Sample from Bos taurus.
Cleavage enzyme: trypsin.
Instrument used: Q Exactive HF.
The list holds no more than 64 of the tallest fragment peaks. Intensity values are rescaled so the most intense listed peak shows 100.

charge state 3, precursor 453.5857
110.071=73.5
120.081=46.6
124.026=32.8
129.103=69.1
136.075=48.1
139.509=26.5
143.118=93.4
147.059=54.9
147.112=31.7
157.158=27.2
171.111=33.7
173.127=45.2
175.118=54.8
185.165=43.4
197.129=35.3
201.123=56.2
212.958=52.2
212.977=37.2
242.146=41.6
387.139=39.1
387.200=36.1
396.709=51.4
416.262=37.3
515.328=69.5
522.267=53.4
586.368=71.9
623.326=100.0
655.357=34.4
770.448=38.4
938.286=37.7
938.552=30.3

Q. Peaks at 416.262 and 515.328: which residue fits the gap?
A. Spacing 99.066 -> valine (V), residue mass 99.068.

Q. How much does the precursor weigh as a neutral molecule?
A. 1357.735 Da, from (m/z − 1.00728) × 3.

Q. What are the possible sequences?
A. LSTLC(pam)PSAVLQR
Match confidence: 99%

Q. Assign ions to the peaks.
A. {"y1": 175.118, "y3": 416.262, "y4": 515.328, "y5": 586.368, "y7": 770.448, "y11(2+)": 623.326, "b2": 201.123, "a2": 173.127}

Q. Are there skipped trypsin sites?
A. No missed sites.